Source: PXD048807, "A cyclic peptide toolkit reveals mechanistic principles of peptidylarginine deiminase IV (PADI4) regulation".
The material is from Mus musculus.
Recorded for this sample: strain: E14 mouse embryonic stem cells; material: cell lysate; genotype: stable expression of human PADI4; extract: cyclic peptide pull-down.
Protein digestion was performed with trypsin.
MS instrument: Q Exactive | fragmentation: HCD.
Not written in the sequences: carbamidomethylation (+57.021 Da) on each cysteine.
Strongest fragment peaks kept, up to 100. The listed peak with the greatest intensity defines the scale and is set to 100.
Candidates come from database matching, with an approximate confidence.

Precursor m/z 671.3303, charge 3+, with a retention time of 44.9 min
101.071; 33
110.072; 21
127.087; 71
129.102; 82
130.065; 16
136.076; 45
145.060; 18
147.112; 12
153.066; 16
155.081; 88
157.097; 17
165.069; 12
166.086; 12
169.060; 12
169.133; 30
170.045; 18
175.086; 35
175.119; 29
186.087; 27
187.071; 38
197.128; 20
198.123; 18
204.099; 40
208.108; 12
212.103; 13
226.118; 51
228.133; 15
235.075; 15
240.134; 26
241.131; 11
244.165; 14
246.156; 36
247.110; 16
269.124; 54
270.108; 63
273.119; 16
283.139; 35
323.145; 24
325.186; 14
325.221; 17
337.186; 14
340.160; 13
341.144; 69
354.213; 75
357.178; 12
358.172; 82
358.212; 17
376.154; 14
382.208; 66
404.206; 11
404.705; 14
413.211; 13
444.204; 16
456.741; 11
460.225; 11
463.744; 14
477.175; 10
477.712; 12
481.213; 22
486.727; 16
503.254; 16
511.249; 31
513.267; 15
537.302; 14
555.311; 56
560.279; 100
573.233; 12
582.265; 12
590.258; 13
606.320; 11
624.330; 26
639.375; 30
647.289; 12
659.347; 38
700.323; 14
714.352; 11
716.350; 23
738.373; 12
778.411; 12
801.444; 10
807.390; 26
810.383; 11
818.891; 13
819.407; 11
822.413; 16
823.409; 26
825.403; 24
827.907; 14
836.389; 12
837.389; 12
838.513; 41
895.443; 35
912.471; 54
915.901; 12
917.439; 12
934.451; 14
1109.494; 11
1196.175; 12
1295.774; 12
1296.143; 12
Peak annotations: immonium Q 101.071 | a2 127.087 | b2 155.081 | y2-H2O 186.087 | y2-NH3 187.071 | a3 198.123 | y2 204.099 | b3-H2O 208.108 | b3 226.118 | internal-AGV 228.133 | internal-PGN 269.124 | b4 283.139 | internal-QPV 325.186 | internal-PVK 325.221 | y4-H2O 340.160 | y4-NH3 341.144 | a5 354.213 | internal-ELN 357.178 | y4 358.172 | b5 382.208 | internal-ELNS 444.204 | y9++ 456.741 | internal-NSM[Oxidation]Q 477.175 | b6 511.249 | internal-PVKET 555.311 | b7-H2O 606.320 | b7 624.330 | y7 716.350 | b8 738.373 | b9-H2O 807.390 | b16-H2O++ 818.891 | b16-NH3++ 819.407 | b9 825.403 | b16++ 827.907 | y9-NH3 895.443 | y9 912.471
Candidate: GPAGVELNSM[Oxidation]QPVKETPGNA (0.99)
PTMs: oxidation on M10
Elemental formula: C84H138N24O31S
Calculated monoisotopic mass: 2010.9681 Da
Cleavages seen: 12 of 19
Stretches of unproven order: G1-P2, M10-Q11, P12-V13, K14-T16, P17-G18, N19-A20